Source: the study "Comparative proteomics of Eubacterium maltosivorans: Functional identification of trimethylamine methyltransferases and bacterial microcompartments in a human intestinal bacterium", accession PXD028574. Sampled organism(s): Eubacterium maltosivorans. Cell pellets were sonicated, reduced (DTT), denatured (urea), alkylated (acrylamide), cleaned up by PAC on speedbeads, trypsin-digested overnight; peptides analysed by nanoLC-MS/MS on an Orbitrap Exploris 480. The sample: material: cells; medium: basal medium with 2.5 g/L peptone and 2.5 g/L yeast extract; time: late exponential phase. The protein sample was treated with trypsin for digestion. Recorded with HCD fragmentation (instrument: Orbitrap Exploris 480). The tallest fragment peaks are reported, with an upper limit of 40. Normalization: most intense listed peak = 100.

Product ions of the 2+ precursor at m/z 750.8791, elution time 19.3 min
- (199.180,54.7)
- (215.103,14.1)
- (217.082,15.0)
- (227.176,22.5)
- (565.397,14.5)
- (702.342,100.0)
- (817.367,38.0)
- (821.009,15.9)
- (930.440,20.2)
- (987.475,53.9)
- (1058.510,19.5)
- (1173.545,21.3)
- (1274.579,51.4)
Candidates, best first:
#1 IITDAGLDPETEAR | 0.99
Mass error: -2.1 ppm
Cleavages seen: 6 of 13
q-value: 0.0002
Source protein: DeoR/GlpR transcriptional regulator (CPZ25_000940, A0A4P9C5L2)
Protein positions: 249-262
Protein's organism: Eubacterium maltosivorans
Observed mass: 1499.744 Da
Order not fixed by the main ion series: G6-L7, P9-R14
Matched peaks:
a2	199.180
int TD	217.082
b2	227.176
y6	702.342
y7	817.367
y9	987.475
y10	1058.510
y11	1173.545
y12	1274.579